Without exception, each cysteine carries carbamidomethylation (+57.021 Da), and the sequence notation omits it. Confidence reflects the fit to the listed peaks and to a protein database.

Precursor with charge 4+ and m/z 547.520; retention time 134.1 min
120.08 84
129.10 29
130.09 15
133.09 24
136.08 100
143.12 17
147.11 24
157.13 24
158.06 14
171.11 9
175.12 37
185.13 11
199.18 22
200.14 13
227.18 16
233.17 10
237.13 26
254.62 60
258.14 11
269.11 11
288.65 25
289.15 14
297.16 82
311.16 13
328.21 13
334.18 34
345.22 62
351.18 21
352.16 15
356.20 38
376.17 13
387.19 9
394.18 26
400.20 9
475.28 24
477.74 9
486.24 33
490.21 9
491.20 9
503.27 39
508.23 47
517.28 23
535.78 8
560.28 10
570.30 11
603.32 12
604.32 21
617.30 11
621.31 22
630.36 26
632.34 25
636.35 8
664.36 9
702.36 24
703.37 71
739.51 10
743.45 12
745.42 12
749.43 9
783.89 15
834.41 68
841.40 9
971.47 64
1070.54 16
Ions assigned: 175.12 (y(1) +R), 345.22 (y(3) +GL), 632.34 (y(6) +TAD), 703.37 (y(7) +A), 834.41 (y(8) +M), 971.47 (y(9) +H), 486.24 (y(9)++), 1070.54 (y(10) +V), 535.78 (y(10)++), 617.30 (y(11)++ +Y), 702.36 (y(13)++ +GL), 783.89 (y(14)++ +Y), 311.16 (b(5)++), 841.40 (b(7) +YG), 477.74 (b(8)++ +L), 334.18 (IYG internal), 351.18 (VHN internal), 400.20 (YVH internal), 136.08 (imm Y)
Leading candidate: [Acetyl]-DVHNIYGLYVHMATADGLR [0.99]
Molecular formula: C97H147N27O29S
Calculated mass: 2186.0579 Da
Explained intensity: 39%
Bonds covered: 11 of 18
Species: Homo sapiens
Order taken from the database: D1-I5, T14-D16, G17-L18

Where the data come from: Taxonomy: Homo sapiens. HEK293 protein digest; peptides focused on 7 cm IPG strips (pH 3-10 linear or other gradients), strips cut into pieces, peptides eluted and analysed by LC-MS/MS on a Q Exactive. Experimental condition: run type: fraction series; strain: HEK293; material: cells; dose: 250 µg peptide; fraction: 05. For digestion, trypsin was used. Fragmentation: HCD.